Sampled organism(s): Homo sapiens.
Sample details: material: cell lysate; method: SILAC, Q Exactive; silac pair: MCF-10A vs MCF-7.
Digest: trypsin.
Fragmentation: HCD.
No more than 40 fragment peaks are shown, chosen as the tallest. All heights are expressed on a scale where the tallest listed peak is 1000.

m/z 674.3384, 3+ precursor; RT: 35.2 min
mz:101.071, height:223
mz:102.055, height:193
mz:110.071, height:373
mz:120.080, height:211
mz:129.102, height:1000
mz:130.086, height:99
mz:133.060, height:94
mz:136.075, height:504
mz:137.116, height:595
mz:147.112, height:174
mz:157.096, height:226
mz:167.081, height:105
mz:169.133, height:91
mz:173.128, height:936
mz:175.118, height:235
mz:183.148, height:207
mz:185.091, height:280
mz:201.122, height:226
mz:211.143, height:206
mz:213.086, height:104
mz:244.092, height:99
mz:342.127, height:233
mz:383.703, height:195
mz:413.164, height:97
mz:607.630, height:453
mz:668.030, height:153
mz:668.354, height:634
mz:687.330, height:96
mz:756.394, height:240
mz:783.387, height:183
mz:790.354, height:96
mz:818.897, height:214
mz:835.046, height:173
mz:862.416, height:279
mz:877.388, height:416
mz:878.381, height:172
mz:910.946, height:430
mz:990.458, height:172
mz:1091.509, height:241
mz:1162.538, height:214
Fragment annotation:
E immonium	102.055
a2+	173.128
y1+	175.118
b2+	201.122
y17+++	607.630
y14++	783.387
y6+	790.354
y15++	818.897
y16++	862.416
y7+	877.388
y17++	910.946
y8+	990.458
y9+	1091.509
y10+	1162.538
Top hit: SLPSASTSKATISDEEIER, 0.99
Modifications: none | Monoisotopic mass: 2019.9960 Da | Precursor error: -1.3 ppm | Cleavages seen: 10 of 18 | Taxon: Homo sapiens | Residues the ladder does not order: S1-L2, S6-K9, D14-E18